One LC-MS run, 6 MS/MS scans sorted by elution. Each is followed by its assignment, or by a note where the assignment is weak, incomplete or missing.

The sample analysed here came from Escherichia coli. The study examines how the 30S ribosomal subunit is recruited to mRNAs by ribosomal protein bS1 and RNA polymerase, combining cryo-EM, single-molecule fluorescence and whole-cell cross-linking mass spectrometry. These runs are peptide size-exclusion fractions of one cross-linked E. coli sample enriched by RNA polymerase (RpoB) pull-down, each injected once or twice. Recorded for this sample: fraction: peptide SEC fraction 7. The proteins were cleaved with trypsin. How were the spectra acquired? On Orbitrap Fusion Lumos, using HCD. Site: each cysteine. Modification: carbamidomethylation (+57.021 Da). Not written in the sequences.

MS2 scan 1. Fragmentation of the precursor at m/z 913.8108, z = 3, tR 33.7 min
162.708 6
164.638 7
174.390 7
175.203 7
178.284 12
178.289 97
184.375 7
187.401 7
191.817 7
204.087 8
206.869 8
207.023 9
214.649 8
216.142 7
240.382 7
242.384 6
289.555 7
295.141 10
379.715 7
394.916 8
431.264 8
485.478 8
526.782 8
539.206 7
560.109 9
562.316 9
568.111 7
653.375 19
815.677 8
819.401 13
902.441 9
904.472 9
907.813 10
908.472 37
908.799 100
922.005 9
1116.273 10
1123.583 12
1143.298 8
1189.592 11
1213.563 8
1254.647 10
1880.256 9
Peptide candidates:
  SRAPVAAPSQSVATGAVNE(me)IHTSPYSK, 40%
What each peak is: 526.782 [b11^2], 653.375 [b7], 819.401 [y7], 904.472 [b19^2], 907.813 [prec-H2O^3], 1123.583 [b23^2], 1189.592 [y10]

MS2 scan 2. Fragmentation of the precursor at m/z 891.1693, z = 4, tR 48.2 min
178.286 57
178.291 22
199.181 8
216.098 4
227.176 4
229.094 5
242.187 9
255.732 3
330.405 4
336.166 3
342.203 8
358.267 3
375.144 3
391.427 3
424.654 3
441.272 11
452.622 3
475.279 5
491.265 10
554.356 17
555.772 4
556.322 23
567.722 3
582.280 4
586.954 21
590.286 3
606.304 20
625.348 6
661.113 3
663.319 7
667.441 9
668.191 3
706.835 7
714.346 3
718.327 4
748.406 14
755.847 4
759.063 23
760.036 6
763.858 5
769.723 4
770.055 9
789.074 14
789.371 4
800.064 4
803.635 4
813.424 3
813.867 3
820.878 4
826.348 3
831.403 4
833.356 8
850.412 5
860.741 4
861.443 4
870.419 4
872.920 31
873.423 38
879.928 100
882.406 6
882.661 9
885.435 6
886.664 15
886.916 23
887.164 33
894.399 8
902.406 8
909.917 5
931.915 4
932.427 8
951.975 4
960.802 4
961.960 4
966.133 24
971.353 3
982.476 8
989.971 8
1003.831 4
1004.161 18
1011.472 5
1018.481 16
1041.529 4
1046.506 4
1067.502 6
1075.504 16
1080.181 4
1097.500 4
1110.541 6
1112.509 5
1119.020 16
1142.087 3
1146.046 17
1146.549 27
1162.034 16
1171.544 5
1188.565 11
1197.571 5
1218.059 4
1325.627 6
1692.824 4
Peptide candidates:
  LFNHLENNQSQSNGGYPPYNVE(me)LVDENHYR, 85%
Explained intensity: 37%
Bond coverage: 15 of 29
Protein: Small heat shock protein IbpA (ibpA, P0C055)
Protein's organism: Escherichia coli
What each peak is: 229.094 [NGG internal], 555.772 [b9^2], 586.954 [y14^3], 590.286 [b10-H2O^2], 625.348 [b5], 663.319 [b11^2], 706.835 [b12^2], 714.346 [PPYNVE(me) internal], 718.327 [y5], 763.858 [b13^2], 820.878 [b15^2], 831.403 [y13^2], 833.356 [y6], 860.741 [y22^3], 879.928 [y14^2], 886.664 [prec-H2O^4], 886.916 [prec-NH3^4], 887.164 [prec-NH3^4 13C], 902.406 [b16^2], 932.427 [y7], 982.476 [b8], 989.971 [y16^2], 1018.481 [y17^2], 1075.504 [y18^2], 1110.541 [b9], 1119.020 [y19^2], 1171.544 [y9-NH3], 1188.565 [y9], 1197.571 [b10], 1218.059 [y21-NH3^2], 1325.627 [b11]

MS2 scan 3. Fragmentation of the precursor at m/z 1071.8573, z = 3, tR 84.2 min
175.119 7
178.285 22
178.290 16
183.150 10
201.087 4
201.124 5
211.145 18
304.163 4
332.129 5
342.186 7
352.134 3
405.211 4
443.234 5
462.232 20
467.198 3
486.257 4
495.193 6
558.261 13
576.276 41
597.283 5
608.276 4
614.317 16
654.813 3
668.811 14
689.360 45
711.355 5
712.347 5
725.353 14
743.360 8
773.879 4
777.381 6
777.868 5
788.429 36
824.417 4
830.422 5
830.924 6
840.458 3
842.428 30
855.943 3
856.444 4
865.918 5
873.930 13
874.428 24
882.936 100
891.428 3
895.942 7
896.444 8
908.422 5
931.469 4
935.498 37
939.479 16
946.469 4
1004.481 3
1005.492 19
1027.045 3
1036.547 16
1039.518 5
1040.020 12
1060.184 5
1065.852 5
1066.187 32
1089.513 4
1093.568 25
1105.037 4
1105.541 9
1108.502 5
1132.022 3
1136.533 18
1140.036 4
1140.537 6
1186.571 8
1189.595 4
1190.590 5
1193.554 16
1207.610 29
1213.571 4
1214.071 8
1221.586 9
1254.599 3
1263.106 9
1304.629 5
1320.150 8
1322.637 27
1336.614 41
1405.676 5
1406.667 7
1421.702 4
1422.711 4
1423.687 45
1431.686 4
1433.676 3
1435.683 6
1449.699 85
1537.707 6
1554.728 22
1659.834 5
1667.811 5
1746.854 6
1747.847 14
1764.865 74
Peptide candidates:
  DIKEQEVYMGE(me)IPLMTDNGTFVINGTER, 90%
Explained intensity: 89%
Bond coverage: 24 of 27
Protein: DNA-directed RNA polymerase subunit beta (rpoB, P0A8V4)
Protein's organism: Escherichia coli
What each peak is: 175.119 [y1], 183.150 [IP-CO internal], 201.087 [GE(me) internal], 201.124 [a2], 211.145 [IP internal], 304.163 [y2], 332.129 [MGE(me) internal], 342.186 [PLM internal], 352.134 [YMG internal], 405.211 [y3], 443.234 [PLMT internal], 462.232 [y4], 486.257 [b4], 495.193 [YMGE(me) internal], 558.261 [y5-H2O], 576.276 [y5], 597.283 [b10^2], 614.317 [b5], 668.811 [b11^2], 689.360 [y6], 712.347 [y13^2], 725.353 [b12^2], 743.360 [b6], 773.879 [b13^2], 777.868 [y14^2], 788.429 [y7], 824.417 [b7-H2O], 830.422 [b14^2], 830.924 [b14^2 13C], 842.428 [b7], 873.930 [y16-H2O^2], 874.428 [y16-NH3^2], 882.936 [y16^2], 895.942 [b15^2], 896.444 [b15^2 13C], 935.498 [y8], 939.479 [y17^2], 946.469 [b16^2], 1005.492 [b8], 1036.547 [y9], 1039.518 [y19^2], 1065.852 [prec-H2O^3], 1066.187 [prec-NH3^3], 1089.513 [b19^2], 1093.568 [y10], 1105.037 [y20^2], 1105.541 [y20^2 13C], 1136.533 [b9], 1140.036 [b20^2], 1140.537 [b20^2 13C], 1186.571 [y21^2], 1189.595 [y11-H2O], 1190.590 [y11-NH3], 1193.554 [b10], 1207.610 [y11], 1213.571 [b21^2], 1214.071 [b21^2 13C], 1254.599 [b22-NH3^2], 1263.106 [b22^2], 1304.629 [y12-H2O], 1322.637 [y12], 1336.614 [b11], 1405.676 [y13-H2O], 1406.667 [y13-NH3], 1421.702 [a12], 1422.711 [a12 13C], 1423.687 [y13], 1431.686 [b12-H2O], 1449.699 [b12], 1537.707 [y14-NH3], 1554.728 [y14], 1659.834 [b14], 1667.811 [y15], 1746.854 [y16-H2O], 1747.847 [y16-NH3], 1764.865 [y16]

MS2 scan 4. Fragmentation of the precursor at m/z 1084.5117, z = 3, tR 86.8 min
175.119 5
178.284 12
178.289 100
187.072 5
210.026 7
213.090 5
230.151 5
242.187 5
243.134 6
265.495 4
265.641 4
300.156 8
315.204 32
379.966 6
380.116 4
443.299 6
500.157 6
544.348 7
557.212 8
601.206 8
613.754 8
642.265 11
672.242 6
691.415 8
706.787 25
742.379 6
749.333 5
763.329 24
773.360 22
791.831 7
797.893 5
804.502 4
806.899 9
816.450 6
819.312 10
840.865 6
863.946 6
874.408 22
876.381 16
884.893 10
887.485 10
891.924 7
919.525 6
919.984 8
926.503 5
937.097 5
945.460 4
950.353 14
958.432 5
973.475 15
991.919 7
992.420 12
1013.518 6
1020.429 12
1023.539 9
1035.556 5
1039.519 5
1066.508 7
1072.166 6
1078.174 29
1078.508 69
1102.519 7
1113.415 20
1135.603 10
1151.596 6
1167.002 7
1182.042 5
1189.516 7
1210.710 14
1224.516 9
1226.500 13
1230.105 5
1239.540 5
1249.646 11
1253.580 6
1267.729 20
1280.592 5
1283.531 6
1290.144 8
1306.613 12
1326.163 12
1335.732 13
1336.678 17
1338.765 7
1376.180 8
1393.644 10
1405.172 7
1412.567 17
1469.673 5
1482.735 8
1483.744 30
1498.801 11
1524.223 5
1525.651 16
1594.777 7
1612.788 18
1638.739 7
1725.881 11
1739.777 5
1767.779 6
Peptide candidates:
  CSDHTAFMYLGELIEFSNTDDLFTKPAK as its M+1 isotope, 99%
Explained intensity: 49%
Bond coverage: 21 of 27
Protein: Phosphate import ATP-binding protein PstB (pstB, P0AAH2)
Protein's organism: Escherichia coli
What each peak is: 187.072 [GE internal], 230.151 [TK internal], 243.134 [EL internal], 300.156 [LGE internal], 315.204 [y3], 443.299 [y4], 500.157 [b4], 544.348 [y5], 557.212 [b9^2], 601.206 [b5], 613.754 [b10^2], 642.265 [b11^2], 672.242 [b6], 691.415 [y6], 706.787 [b12^2], 742.379 [y13^2], 763.329 [b13^2], 797.893 [y14-H2O^2], 804.502 [y7], 806.899 [y14^2], 819.312 [b7], 919.525 [y8], 919.984 [y16^2], 950.353 [b8], 1078.174 [prec-H2O^3], 1078.508 [prec-NH3^3], 1113.415 [b9], 1135.603 [y10], 1226.500 [b10], 1249.646 [y11], 1283.531 [b11], 1290.144 [y22^2], 1336.678 [y12], 1376.180 [y24^2], 1412.567 [b12], 1483.744 [y13], 1525.651 [b13], 1594.777 [y14-H2O], 1612.788 [y14], 1638.739 [b14], 1725.881 [y15], 1739.777 [a15], 1767.779 [b15]

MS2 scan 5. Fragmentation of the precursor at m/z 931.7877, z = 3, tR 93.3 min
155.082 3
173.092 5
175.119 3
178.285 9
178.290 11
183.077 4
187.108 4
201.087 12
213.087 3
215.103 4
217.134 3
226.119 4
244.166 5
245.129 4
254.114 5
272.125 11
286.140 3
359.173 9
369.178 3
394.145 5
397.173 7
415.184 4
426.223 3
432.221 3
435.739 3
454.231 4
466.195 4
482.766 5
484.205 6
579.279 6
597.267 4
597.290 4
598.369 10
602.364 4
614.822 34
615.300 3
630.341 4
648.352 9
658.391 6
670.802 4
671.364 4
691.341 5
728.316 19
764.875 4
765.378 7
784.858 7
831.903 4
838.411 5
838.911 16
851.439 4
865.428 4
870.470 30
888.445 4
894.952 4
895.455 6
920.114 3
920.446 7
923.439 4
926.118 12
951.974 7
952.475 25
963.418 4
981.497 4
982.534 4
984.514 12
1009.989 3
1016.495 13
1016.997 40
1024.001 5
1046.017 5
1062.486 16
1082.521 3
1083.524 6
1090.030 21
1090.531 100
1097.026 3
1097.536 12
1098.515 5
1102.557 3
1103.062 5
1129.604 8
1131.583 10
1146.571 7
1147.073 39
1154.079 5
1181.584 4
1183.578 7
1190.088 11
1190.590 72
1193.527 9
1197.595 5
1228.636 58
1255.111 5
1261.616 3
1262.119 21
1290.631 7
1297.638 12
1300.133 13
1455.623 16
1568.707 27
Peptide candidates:
  EAAE(me)SLFENLFFSE(me)DRYDLSAVGR, 35%
  EAAE(me)SLFENLFFSEDR(me)YDLSAVGR, 20%
  EAAE(me)SLFENLFFSEDRYD(me)LSAVGR, 15%
  EAAE(me)SLFENLFFSED(me)RYDLSAVGR, 15%
Protein: DNA-directed RNA polymerase subunit beta (rpoB, P0A8V4)
Protein's organism: Escherichia coli
What each peak is, assuming the first: 173.092 [a2], 175.119 [y1], 183.077 [b2-H2O], 201.087 [b2], 254.114 [b3-H2O], 272.125 [b3], 397.173 [b4-H2O], 415.184 [b4], 432.221 [y8-NH3^2], 484.205 [b5-H2O], 597.290 [b6-H2O], 602.364 [y6], 615.300 [b6], 691.341 [y12^2], 764.875 [y13^2], 838.411 [y14^2], 894.952 [y15^2], 895.455 [y15^2 13C], 926.118 [prec-NH3^3], 951.974 [y16^2], 1016.495 [y17^2], 1090.030 [y18^2], 1146.571 [y19^2], 1181.584 [y20-NH3^2], 1190.088 [y20^2], 1261.616 [y21^2]

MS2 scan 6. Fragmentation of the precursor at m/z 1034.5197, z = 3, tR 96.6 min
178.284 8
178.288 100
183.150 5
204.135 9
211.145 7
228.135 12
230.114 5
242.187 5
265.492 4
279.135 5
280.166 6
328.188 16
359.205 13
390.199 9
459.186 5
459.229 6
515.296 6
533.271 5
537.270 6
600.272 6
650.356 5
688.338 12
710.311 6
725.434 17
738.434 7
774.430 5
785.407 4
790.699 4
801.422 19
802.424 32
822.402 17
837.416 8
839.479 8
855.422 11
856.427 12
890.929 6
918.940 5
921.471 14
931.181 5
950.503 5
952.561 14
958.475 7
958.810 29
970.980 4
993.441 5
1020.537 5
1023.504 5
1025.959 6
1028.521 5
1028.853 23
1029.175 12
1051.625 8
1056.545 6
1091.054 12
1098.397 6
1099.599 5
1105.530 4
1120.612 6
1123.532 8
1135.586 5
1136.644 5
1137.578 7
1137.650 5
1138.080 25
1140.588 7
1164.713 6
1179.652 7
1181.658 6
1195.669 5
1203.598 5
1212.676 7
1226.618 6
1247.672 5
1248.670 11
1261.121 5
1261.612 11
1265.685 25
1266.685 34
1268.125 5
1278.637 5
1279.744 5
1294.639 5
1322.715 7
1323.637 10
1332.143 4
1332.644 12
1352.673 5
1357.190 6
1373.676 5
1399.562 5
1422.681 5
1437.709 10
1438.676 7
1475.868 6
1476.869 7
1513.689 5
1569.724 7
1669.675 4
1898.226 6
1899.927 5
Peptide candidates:
  QQATRPIEVIEGPLMDGMN(deam)VVGDLFGEGK, 90%
Explained intensity: 26%
Bond coverage: 14 of 28
Protein: Methionine synthase (metH, P13009)
Protein's organism: Escherichia coli
What each peak is: 204.135 [y2], 390.199 [y4], 537.270 [y5], 650.356 [y6], 822.402 [y8], 918.940 [y18^2], 921.471 [y9], 1020.537 [y10], 1028.521 [prec-H2O^3], 1028.853 [prec-NH3^3], 1091.054 [b20^2], 1135.586 [y11], 1136.644 [b10], 1137.650 [b10 13C], 1140.588 [b21^2], 1226.618 [b23^2], 1247.672 [b11-H2O], 1248.670 [b11-NH3], 1265.685 [b11], 1266.685 [b11 13C], 1322.715 [b12], 1323.637 [y13], 1438.676 [y14], 1569.724 [y15]